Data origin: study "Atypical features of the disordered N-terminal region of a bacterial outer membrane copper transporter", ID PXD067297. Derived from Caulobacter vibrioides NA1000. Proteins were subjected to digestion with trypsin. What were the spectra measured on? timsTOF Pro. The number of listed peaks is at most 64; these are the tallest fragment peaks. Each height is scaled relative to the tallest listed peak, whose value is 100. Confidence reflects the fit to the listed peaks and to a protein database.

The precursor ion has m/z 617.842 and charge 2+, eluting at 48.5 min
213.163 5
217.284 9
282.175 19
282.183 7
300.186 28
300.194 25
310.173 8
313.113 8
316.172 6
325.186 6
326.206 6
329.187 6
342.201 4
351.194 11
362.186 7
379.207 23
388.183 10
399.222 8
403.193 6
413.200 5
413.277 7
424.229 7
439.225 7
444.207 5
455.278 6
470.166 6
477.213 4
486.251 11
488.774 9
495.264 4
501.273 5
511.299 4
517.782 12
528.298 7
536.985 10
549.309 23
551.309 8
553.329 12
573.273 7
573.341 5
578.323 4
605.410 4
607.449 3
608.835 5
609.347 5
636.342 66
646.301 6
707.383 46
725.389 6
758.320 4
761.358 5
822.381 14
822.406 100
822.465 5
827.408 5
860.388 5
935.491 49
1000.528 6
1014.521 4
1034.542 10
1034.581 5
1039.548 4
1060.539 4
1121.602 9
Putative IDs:
- LSVLDASGLFGR [0.99]
Mods: none
Calculated monoisotopic mass: 1233.6717 Da
Matched intensity: 56%
Bond coverage: 8 of 11
Source protein: Bifunctional regulator KidO (kidO, A0A0H3CDS3)
Protein positions: 46-57
Observed mass: 1233.669 Da
Residues whose order the peaks leave open: G8-L9, F10-R12
Peak identities: b3-H2O (282.183); b3 (300.194); y3-NH3 (362.186); y3 (379.207); int VLDA (399.222); y8-NH3++ (403.193); b4 (413.277); y10++ (517.782); b5 (528.298); y5 (549.309); precursor-H2O++ (608.835); y6 (636.342); y7 (707.383); b8-H2O (725.389); y8 (822.406); y9 (935.491); y10 (1034.581); y11 (1121.602)